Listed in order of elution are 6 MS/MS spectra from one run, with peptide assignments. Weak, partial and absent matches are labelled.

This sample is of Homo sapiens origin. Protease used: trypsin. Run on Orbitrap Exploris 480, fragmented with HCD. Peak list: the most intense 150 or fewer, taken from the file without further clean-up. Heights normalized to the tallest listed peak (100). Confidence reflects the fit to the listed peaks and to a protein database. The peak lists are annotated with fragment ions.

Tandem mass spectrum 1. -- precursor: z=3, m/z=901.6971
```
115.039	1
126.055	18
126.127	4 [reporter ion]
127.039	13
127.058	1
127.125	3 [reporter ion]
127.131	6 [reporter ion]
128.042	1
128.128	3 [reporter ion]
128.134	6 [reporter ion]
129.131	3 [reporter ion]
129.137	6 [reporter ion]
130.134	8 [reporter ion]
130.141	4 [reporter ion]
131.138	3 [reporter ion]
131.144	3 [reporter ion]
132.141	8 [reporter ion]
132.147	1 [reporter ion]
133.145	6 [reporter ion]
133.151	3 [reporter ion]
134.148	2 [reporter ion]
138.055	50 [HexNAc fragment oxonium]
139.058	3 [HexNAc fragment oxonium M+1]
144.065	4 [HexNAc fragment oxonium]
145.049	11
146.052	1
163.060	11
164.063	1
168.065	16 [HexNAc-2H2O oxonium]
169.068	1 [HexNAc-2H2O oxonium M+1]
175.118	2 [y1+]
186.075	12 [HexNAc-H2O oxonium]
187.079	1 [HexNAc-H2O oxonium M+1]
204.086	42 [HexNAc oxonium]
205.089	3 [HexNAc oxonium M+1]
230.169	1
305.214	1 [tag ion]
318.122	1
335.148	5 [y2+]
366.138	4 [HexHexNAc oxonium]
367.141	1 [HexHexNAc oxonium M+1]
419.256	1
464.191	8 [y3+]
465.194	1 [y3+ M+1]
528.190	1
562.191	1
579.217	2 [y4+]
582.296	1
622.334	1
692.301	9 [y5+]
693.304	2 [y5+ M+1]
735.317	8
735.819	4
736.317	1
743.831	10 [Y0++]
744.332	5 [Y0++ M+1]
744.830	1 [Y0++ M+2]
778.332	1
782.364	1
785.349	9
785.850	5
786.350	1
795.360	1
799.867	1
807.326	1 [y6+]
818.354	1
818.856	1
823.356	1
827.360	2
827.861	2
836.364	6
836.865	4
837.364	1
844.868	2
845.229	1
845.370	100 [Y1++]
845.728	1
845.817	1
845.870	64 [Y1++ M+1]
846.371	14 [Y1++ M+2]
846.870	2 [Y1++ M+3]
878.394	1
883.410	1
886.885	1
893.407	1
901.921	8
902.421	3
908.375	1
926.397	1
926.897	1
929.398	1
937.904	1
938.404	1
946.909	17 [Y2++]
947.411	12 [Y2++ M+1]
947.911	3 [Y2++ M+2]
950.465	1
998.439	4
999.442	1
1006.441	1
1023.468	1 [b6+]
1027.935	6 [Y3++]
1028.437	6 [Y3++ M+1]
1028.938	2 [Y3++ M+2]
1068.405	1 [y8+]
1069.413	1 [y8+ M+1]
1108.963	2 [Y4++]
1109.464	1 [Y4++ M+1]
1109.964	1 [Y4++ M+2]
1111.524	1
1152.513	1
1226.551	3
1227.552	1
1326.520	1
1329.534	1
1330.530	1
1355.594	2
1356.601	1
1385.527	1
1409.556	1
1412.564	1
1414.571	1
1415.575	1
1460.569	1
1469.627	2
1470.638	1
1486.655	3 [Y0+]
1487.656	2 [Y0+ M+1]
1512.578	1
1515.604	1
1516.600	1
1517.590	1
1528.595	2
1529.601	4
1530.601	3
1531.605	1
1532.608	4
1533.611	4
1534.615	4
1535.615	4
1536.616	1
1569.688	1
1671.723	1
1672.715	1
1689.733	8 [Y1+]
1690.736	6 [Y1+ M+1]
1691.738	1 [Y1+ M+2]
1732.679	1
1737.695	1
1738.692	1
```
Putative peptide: [+304.2071]-N[+1216.4229]C[+57.0215]TDIDEC[+57.0215]R (0.90)
Monoisotopic mass: 2702.0741 Da
Mass error: -1.7 ppm
Explained intensity: 73%

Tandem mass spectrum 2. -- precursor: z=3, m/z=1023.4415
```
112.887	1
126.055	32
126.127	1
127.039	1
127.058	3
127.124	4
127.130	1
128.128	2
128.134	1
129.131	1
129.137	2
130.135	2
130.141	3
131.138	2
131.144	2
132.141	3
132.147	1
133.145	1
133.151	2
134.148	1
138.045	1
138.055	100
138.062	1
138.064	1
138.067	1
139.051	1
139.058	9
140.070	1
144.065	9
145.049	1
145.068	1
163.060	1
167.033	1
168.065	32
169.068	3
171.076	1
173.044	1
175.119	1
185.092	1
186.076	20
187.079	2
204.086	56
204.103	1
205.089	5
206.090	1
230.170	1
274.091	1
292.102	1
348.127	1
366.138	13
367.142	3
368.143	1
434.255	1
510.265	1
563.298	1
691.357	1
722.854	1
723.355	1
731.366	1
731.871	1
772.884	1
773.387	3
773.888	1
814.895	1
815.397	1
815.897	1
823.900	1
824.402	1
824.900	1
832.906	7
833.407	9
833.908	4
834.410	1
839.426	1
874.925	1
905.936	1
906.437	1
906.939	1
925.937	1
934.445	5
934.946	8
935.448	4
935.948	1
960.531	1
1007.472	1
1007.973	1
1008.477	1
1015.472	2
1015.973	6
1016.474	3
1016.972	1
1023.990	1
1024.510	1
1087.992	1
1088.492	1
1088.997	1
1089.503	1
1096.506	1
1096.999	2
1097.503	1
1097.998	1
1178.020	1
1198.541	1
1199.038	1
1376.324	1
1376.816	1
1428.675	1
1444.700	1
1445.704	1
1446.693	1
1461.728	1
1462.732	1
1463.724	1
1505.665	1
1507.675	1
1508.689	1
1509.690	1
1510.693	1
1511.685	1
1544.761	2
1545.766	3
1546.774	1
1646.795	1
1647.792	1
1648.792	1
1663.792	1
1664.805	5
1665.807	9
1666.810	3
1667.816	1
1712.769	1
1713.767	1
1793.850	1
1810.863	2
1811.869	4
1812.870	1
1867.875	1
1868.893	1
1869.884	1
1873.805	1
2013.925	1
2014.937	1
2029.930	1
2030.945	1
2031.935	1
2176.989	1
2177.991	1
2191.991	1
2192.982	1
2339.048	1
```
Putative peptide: not identified

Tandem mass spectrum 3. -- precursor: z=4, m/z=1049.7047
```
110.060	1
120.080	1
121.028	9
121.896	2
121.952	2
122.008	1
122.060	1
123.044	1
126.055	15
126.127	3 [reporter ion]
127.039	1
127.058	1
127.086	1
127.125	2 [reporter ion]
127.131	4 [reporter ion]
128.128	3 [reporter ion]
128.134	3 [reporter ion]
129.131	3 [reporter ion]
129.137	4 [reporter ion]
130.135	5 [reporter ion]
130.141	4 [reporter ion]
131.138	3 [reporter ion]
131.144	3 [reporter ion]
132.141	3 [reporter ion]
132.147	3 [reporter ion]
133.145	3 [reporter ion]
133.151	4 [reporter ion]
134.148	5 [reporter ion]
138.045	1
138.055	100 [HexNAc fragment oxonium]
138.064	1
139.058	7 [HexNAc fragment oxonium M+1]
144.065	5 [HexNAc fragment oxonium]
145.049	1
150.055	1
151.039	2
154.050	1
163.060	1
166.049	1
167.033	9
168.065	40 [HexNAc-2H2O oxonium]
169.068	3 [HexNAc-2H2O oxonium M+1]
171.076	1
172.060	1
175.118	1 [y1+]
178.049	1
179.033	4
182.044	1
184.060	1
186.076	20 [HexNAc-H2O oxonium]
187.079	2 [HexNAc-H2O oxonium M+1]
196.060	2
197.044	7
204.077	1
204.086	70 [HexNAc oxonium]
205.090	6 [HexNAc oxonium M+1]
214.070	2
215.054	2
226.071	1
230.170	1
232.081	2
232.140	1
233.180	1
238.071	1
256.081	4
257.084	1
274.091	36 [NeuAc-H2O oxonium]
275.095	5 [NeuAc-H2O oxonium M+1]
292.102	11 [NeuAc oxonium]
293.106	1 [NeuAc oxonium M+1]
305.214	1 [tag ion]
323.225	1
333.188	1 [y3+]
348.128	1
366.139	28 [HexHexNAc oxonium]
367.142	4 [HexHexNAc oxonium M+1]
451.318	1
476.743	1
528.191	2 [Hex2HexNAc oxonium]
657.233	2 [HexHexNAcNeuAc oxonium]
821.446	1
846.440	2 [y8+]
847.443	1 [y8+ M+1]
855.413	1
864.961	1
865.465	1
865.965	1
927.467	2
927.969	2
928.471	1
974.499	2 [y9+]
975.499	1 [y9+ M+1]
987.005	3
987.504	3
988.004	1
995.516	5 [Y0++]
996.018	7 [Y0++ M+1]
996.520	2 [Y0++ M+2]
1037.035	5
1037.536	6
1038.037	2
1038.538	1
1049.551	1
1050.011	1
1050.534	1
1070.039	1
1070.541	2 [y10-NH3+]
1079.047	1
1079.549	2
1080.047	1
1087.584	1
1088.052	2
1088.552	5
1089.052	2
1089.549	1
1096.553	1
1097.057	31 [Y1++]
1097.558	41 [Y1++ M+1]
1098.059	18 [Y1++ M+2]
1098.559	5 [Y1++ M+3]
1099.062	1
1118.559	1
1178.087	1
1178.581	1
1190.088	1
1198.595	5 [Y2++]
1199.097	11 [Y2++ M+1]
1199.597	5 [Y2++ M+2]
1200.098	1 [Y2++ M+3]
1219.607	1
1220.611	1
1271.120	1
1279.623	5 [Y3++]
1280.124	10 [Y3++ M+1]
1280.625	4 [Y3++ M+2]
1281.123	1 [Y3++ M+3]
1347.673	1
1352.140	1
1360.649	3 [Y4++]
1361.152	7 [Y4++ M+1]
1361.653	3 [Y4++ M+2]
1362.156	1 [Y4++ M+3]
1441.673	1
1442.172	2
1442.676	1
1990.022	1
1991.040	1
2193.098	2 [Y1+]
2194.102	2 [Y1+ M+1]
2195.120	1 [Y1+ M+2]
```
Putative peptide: [+304.2071]-FN[+2204.7724]SSYLQGTNQITGR picked at isotope +1 (0.90)
Monoisotopic mass: 4193.7965 Da
Explained intensity: 79%
Source protein: Apolipoprotein B-100 (APOB, P04114)
Location: 1522-1536

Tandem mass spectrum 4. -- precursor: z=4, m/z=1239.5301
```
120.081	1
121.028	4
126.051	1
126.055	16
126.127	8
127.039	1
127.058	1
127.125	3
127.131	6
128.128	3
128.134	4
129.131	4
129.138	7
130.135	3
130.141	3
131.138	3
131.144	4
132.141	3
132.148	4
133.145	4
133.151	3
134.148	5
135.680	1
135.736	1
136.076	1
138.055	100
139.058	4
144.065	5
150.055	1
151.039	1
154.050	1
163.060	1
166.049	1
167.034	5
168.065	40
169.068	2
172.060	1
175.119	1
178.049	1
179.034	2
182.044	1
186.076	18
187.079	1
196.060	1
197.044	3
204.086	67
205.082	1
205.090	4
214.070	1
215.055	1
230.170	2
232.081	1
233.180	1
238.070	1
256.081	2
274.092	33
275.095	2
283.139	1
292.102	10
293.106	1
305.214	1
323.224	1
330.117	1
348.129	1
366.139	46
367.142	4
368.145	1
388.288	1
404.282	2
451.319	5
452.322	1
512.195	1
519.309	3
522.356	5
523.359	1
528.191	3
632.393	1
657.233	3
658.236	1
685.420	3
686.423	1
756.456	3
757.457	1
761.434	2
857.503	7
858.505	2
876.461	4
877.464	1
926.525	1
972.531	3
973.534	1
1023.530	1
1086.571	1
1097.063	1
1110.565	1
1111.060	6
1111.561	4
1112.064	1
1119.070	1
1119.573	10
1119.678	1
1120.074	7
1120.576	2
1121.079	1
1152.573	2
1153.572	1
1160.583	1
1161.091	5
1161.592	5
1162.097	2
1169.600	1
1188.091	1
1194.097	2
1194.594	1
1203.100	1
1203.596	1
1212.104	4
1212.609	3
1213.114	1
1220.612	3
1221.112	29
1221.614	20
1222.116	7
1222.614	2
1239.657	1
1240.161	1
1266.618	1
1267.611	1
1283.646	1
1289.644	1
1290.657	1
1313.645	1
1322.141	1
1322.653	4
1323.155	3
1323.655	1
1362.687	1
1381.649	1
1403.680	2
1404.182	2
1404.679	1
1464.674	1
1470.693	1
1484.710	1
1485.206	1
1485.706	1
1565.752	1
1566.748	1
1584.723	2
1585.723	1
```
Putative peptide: unknown

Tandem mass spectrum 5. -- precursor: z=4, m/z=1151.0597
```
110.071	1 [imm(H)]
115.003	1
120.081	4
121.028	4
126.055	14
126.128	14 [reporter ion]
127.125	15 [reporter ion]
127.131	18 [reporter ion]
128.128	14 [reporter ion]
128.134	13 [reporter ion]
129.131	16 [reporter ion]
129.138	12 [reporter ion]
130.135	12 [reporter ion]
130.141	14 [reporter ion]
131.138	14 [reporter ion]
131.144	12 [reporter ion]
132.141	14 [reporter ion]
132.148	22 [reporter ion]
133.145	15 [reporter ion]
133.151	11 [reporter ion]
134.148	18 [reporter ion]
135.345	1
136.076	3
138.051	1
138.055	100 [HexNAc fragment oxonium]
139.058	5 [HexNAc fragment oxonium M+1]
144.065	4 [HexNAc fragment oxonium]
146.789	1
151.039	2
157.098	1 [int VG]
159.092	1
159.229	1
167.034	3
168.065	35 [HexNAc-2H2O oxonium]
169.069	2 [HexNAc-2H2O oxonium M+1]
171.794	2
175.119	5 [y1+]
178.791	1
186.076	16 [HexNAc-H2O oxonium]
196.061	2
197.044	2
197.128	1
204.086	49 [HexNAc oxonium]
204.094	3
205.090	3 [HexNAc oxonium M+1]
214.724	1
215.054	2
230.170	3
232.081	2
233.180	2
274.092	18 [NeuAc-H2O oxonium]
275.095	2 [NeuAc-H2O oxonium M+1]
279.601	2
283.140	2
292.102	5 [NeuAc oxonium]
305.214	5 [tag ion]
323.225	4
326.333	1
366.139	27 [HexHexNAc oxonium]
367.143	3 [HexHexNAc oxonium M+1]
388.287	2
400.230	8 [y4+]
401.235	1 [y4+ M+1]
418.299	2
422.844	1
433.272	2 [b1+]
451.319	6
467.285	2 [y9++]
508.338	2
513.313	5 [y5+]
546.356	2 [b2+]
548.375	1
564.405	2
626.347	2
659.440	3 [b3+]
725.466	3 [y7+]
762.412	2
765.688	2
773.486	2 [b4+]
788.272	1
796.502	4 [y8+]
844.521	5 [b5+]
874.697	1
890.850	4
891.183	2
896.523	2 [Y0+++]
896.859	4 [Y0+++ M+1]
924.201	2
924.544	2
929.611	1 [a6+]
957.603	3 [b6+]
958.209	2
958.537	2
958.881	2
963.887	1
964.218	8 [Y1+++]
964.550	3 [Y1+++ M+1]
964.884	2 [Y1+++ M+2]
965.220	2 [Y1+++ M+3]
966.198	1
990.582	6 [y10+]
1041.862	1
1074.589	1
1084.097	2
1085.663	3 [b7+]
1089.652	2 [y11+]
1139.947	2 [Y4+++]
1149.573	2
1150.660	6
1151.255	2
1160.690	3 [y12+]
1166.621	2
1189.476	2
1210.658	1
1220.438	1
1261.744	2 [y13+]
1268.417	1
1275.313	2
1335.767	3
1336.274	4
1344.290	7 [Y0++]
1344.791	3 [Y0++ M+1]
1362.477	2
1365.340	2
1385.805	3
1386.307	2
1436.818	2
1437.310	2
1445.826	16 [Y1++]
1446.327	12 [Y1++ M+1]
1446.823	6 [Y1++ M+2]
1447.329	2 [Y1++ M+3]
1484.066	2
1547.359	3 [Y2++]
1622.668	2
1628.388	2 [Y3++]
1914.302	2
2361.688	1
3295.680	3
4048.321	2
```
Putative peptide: [+304.2071]-QLINALQIN[+1913.6770]NTAVGHALVLPAGR (0.90)
Monoisotopic mass: 4600.2337 Da
Mass error: -5.2 ppm
Explained intensity: 80%
Source protein: Collagen alpha-3(VI) chain (COL6A3, P12111)
Location: 2550-2572

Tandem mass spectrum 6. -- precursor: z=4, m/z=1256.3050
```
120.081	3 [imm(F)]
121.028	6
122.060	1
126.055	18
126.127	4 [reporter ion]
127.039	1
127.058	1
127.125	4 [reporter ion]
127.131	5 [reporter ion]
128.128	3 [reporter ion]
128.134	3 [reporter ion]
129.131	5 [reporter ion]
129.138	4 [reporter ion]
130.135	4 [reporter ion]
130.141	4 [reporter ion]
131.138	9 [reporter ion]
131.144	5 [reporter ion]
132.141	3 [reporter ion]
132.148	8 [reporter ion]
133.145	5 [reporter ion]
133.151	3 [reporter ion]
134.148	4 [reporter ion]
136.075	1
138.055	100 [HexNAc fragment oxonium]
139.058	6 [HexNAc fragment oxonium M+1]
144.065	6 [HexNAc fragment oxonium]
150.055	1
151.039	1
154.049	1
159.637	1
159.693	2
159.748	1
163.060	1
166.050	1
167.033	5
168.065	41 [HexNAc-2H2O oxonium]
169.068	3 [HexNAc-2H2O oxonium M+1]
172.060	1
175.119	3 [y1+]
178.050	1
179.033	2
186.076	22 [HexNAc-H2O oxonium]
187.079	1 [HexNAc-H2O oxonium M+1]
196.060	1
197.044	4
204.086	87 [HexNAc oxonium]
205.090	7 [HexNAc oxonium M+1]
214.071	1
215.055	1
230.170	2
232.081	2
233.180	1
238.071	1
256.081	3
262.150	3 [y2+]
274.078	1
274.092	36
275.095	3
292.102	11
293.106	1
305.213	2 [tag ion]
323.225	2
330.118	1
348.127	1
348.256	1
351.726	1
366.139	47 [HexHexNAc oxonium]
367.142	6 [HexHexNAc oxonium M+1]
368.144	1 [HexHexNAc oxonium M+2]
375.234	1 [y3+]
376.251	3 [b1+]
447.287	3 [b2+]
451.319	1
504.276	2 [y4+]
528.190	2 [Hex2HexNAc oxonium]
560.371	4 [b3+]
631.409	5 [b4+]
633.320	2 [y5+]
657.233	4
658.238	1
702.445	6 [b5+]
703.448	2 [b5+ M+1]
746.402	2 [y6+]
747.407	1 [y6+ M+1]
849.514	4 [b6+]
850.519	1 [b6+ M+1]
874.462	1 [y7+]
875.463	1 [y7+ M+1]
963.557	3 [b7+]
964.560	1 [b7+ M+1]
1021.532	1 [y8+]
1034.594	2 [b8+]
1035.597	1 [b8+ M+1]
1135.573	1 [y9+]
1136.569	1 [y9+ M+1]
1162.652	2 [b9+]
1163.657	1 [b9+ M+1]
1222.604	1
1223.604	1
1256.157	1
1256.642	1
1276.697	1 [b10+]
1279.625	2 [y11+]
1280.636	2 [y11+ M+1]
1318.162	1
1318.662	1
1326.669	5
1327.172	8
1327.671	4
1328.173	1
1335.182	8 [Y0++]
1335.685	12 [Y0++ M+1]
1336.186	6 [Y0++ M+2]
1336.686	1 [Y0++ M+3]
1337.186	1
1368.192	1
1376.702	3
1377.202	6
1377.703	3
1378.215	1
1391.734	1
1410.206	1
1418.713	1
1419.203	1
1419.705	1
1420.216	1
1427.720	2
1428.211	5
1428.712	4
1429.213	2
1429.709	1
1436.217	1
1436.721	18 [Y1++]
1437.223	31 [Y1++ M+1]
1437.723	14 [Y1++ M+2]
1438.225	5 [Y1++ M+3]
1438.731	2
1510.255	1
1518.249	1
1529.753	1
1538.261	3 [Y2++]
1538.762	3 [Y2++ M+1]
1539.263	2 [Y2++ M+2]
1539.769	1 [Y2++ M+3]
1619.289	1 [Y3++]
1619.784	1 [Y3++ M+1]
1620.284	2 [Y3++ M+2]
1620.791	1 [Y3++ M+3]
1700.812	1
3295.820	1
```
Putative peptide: [+304.2071]-AALAAFNAQNNGSNFQLEEISR, glycosylated (about 2353 Da of glycan, composition uncertain) (0.90)